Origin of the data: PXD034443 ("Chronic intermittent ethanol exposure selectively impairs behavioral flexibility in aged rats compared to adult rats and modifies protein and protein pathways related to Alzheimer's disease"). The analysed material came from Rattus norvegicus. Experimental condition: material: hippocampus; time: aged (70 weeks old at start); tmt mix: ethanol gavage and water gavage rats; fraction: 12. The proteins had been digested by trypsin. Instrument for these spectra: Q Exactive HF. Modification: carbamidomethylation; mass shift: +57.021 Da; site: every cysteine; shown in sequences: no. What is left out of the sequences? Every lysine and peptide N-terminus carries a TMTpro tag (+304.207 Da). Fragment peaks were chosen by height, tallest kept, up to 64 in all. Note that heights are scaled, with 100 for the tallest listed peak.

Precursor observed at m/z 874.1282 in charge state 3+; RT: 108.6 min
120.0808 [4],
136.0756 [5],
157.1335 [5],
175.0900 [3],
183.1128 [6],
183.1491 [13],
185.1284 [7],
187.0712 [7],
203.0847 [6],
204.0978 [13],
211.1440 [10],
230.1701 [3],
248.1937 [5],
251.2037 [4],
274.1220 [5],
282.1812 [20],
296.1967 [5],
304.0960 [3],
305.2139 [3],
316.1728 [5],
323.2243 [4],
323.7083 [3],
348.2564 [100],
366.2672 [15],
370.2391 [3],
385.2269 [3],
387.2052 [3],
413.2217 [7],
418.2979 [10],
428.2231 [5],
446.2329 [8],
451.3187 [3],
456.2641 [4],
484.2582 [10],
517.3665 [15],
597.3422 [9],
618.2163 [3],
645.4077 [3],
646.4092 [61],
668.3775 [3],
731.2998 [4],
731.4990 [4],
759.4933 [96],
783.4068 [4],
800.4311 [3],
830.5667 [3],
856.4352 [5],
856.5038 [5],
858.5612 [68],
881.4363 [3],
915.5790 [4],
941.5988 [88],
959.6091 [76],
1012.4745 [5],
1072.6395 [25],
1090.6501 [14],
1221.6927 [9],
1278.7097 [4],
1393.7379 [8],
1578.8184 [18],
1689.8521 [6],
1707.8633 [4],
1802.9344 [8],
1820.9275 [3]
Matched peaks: 204.10: y2 +AN | 800.43: y8 | 418.30: b1 +L | 517.37: b2 +V | 646.41: b3 +E | 759.49: b4 +L | 858.56: b5 +V | 959.61: b6 +T | 1090.65: b7 +M | 1221.69: b8 +M | 1278.71: b9 +G | 1393.74: b10 +D | 1578.82: b12 +QG | 1707.86: b13 +E | 187.07: y2-NH3 | 783.41: y8-NH3 | 941.60: b6-H2O | 1072.64: b7-H2O | 1689.85: b13-H2O | 1802.93: b14-H2O | 731.50: a4 | 830.57: a5 | 157.13: internal IA-CO | 175.09: internal AM-CO | 183.15: internal LP-CO | 185.13: internal IA | 203.08: internal AM | 211.14: internal LP | 274.12: internal AMA | 282.18: internal PIA | 304.10: internal MGD | 387.21: internal IAMA | 413.22: internal PIAM | 484.26: internal PIAMA | 597.34: internal PIAMAL | 305.21: tag ion
Candidates:
1. LVELVTMMGDQGELPIAMALAN	99%
PTMs: only the fixed ones | Formula: C108[13C]7H195N25[15N]2O35S3 | Calculated mass: 2619.3647 Da | Share of listed intensity explained: 74% | Bonds covered: 14 of 21 | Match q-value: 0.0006 | Peptide ends: one end was not made by the enzyme